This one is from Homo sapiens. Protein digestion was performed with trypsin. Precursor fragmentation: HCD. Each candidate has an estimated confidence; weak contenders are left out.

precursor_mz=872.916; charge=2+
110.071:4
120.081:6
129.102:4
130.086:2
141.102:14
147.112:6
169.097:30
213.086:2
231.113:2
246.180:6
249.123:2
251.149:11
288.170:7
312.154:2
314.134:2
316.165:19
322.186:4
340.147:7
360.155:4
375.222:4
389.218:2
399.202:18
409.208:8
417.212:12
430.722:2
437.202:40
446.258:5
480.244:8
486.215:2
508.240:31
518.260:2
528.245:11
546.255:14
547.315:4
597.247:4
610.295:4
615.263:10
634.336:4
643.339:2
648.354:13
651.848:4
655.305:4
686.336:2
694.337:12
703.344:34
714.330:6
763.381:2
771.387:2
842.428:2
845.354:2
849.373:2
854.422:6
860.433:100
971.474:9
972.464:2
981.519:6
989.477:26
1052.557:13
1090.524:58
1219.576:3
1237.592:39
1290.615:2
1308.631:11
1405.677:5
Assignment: (pyro)-QEVPAFTEPDTTAEVK (near certain, 99%)
Formula: C77H117N17O29
Monoisotopic mass: 1743.8203 Da
Intensity explained: 82%
Bonds covered: 12 of 15
Source protein: Activating signal cointegrator 1 (TRIP4, Q15650)
Residues the ladder does not order: Q1-V3
Ion assignments: {"147.112": "y1", "246.180": "y2", "375.222": "y3", "446.258": "y4", "648.354": "y6", "763.381": "y7", "860.433": "y8", "430.722": "y8^2", "989.477": "y9", "1090.524": "y10", "1237.592": "y11", "1308.631": "y12", "1405.677": "y13", "703.344": "y13^2", "340.147": "b3", "437.202": "b4", "508.240": "b5", "655.305": "b6", "129.102": "y1-H2O", "130.086": "y1-NH3", "842.428": "y8-H2O", "971.474": "y9-H2O", "1219.576": "y11-H2O", "610.295": "y11-H2O^2", "1290.615": "y12-H2O", "694.337": "y13-H2O^2", "213.086": "a2", "312.154": "a3", "409.208": "a4", "480.244": "a5", "141.102": "int. PA-CO", "169.097": "int. PA", "231.113": "int. FT-H2O", "249.123": "int. FT", "314.134": "int. PDT", "316.165": "int. PAF", "417.212": "int. PAFT", "486.215": "int. PDTTA", "546.255": "int. PAFTE", "615.263": "int. PDTTAE", "120.081": "Imm-F"}